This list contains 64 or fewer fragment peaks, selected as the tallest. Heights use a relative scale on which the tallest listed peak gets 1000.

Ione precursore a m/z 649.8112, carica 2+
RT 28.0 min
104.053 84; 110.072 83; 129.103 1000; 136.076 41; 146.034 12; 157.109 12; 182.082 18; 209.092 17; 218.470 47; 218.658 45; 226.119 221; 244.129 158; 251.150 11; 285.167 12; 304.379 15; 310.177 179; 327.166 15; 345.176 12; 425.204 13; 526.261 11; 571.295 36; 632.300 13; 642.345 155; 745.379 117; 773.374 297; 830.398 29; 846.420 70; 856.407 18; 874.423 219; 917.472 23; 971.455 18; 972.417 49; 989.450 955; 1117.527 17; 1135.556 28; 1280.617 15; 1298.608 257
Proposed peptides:
- RQQGTAMTDKY, 99%
Elemental formula: C53H87N17O19S; Monoisotopic mass: 1297.6085 Da; Explained intensity: 51%; Backbone bonds with an ion: 6 of 10; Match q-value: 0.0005; Measured neutral mass: 1297.608 Da
Annotation:
104.053 84 "imm. M"; 110.072 83 "n/a"; 129.103 1000 "n/a"; 136.076 41 "imm. Y"; 146.034 12 "n/a"; 157.109 12 "n/a"; 182.082 18 "y1"; 209.092 17 "n/a"; 218.470 47 "n/a"; 218.658 45 "n/a"; 226.119 221 "n/a"; 244.129 158 "int. DK"; 251.150 11 "n/a"; 285.167 12 "b2"; 304.379 15 "n/a"; 310.177 179 "y2"; 327.166 15 "int. TDK-H2O"; 345.176 12 "int. TDK"; 425.204 13 "y3"; 526.261 11 "n/a"; 571.295 36 "b5"; 632.300 13 "n/a"; 642.345 155 "n/a"; 745.379 117 "a7"; 773.374 297 "b7"; 830.398 29 "n/a"; 846.420 70 "n/a"; 856.407 18 "b8-H2O"; 874.423 219 "b8"; 917.472 23 "n/a"; 971.455 18 "n/a"; 972.417 49 "b9-NH3"; 989.450 955 "b9"; 1117.527 17 "n/a"; 1135.556 28 "n/a"; 1280.617 15 "n/a"; 1298.608 257 "n/a"

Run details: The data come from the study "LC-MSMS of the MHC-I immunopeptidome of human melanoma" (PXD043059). Species: Homo sapiens. Sample conditions: extract: MHC class I immunoprecipitated peptides. Undigested sample; no protease applied. The measurements were made on orbitrap.